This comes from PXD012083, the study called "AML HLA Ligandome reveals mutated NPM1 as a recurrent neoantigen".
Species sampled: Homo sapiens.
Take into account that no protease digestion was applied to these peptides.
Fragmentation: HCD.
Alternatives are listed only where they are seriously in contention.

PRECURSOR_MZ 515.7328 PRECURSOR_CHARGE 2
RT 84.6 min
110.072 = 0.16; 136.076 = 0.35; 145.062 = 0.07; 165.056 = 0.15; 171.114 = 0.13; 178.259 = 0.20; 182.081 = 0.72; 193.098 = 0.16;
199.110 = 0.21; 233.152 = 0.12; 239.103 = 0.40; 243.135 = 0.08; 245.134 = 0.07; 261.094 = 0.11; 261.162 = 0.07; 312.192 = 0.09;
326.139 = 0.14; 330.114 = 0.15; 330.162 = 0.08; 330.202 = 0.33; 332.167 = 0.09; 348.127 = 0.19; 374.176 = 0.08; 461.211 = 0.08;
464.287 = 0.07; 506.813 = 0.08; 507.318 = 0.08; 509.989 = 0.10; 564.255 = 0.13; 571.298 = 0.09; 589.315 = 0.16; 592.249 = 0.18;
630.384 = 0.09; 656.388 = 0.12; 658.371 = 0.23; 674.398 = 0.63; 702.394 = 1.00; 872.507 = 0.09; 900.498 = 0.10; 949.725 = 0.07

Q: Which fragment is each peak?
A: 182.08 [y1] | 239.10 [y2] | 326.14 [y3] | 261.09 [b2] | 348.13 [b3] | 592.25 [b5] | 330.11 [b3-H2O] | 564.26 [a5] | 332.17 [internal SML] | 461.21 [internal ESML] | 136.08 [imm. Y]

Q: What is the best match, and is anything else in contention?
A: MESMLISGY
ID confidence: confident

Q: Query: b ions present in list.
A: b2, b3 and b5.

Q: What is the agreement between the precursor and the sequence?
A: Error in ppm: -0.1 (calculated m/z 515.7328).